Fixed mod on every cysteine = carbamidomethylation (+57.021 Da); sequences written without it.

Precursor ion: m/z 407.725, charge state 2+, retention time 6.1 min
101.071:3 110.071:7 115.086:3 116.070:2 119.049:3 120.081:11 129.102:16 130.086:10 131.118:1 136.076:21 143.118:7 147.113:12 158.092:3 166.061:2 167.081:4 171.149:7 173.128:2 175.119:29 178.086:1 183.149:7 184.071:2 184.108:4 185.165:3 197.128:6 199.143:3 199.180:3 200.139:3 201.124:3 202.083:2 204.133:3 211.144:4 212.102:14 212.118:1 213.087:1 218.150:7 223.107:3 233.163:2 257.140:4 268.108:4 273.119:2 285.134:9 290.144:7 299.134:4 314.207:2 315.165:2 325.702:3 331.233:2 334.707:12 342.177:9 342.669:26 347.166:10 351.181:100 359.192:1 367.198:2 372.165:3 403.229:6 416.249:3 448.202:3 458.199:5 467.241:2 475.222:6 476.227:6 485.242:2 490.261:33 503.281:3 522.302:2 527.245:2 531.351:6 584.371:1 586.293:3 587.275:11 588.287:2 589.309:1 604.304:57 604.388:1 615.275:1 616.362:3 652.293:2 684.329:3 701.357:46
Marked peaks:
y1-NH3	158.092
SI-CO internal	173.128
y1	175.119
a2	183.149
NS-H2O internal	184.071
PN-CO internal	184.108
SI internal	201.124
NS internal	202.083
b2	211.144
PN internal	212.102
y2-NH3	273.119
y2	290.144
PNS internal	299.134
NSI internal	315.165
y6-H2O²⁺	342.177
y6-NH3²⁺	342.669
y6²⁺	351.181
y3	403.229
y4	490.261
PNSID internal	527.245
y5-H2O	586.293
y5-NH3	587.275
y5	604.304
y6-NH3	684.329
y6	701.357
Call: IPNSIDR
Posterior probability: 99%
Also possible: none close
Elemental formula: C34H59N11O12
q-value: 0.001
Source protein: Uncharacterized protein (DDB_G0291175, Q54F09)
Location: 342-348
Observed mass: 813.435 Da

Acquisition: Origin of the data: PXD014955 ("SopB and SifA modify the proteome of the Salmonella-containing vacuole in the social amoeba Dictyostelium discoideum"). The study's record names Dictyostelium discoideum and Salmonella enterica subsp. enterica serovar Typhimurium str. 14028S. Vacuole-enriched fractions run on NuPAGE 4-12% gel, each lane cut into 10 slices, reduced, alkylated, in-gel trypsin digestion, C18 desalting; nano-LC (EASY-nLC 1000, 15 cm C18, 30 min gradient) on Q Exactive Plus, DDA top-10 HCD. Experimental condition: fraction: gel slice 3. The peptides result from digestion with trypsin. These are HCD spectra.